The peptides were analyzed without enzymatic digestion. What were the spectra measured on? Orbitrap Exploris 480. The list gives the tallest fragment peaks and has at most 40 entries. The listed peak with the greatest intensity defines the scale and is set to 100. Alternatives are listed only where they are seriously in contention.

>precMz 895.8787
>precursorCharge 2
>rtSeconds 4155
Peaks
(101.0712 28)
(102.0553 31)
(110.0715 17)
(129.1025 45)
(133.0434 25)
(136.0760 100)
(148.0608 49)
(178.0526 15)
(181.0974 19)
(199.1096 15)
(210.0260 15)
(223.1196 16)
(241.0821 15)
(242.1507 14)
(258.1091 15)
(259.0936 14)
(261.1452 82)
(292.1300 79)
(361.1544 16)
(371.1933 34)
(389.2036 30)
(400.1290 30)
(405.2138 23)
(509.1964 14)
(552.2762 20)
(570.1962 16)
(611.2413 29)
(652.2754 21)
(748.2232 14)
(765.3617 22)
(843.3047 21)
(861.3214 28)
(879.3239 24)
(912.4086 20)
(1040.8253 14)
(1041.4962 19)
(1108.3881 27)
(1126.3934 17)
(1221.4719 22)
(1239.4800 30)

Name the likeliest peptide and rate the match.
EQC[+57.0215]C[+57.0215]TSIC[+57.0215]SLYQLE
Est. probability: 99%

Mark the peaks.
Imm-Q 101.0712, a1 102.0553, Imm-C(cam) 133.0434, Imm-Y 136.0760, y1 148.0608, b2-NH3 241.0821, int. QL 242.1507, b2 258.1091, y2 261.1452, int. YQ 292.1300, int. SIC[+57.0215] 361.1544, y3-H2O 371.1933, y3 389.2036, b3-H2O 400.1290, int. LYQ 405.2138, b7-H2O 861.3214, y7 912.4086, b9-H2O 1108.3881, b9 1126.3934, b10-H2O 1221.4719, b10 1239.4800

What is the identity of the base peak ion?
The peak at m/z 136.0760 is assigned to Imm-Y, which represents the immonium ion of tyrosine.

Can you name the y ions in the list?
y1, y2, y3 and y7.

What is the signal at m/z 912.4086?
m/z 912.4086: y7, the last 7 residues (CSLYQLE), charge 1+.

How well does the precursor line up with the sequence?
The m/z calculates to 895.8733, so the error is +6.0 ppm.